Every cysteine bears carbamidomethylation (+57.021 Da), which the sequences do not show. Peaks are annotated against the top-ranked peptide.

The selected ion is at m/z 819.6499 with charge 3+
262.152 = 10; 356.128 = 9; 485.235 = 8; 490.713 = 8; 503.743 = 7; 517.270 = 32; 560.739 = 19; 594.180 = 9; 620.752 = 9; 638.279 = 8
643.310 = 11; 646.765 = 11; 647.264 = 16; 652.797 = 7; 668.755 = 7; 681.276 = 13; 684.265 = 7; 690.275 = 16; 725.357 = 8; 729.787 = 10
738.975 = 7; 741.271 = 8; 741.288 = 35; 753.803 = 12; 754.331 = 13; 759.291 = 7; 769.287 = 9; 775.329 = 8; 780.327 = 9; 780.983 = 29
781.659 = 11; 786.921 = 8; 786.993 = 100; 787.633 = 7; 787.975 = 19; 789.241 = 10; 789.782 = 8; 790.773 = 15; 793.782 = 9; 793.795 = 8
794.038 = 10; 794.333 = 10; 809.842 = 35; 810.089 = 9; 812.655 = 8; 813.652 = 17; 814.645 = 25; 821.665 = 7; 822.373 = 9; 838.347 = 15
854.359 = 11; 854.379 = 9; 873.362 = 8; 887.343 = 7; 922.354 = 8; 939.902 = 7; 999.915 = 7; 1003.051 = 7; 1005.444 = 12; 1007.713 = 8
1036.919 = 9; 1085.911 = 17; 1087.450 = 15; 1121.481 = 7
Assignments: y2 (262.152); y10-H3PO4^2 (490.713); y5 (517.270); b10^2 (560.739); y7-H3PO4 (643.310); b12^2 (646.765); b12^2 isotope (647.264); b13-H2O^2 (681.276); y6 (684.265); b13^2 (690.275); y7 (741.288); precursor-H3PO4^3 (786.993); y15^2 (790.773); b15-NH3^2 (793.782); b16-H3PO4^2 (809.842); precursor-H2O^3 (813.652); b17-H3PO4^2 (838.347); y8 (854.379); b17^2 (887.343); b9 (1005.444); y20-H3PO4^2 (1036.919); y20^2 (1085.911); y21-H3PO4^2 (1087.450)
Top hit: GQTPNHNQQDGDSGS[Phospho]LGS[Phospho]PSASR (possible, 60%); else GQTPNHNQQDGDS[Phospho]GSLGS[Phospho]PSASR (unlikely, 35%)
The doubt is over which residue is modified.
Source protein: Sphingomyelin phosphodiesterase 3 (SMPD3, Q9NY59)
Protein's organism: Homo sapiens

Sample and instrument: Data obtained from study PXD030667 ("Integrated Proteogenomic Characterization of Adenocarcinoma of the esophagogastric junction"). This sample is of Homo sapiens origin. Proteogenomic study of adenocarcinoma of the esophagogastric junction (AEG), profiling the proteome and phosphoproteome of tumor tissues and paired normal adjacent tissues from 103 untreated patients. Tumor versus normal differences and proteomic subtypes of tumors were examined. The proteins were cleaved with trypsin. Recorded on autoflex.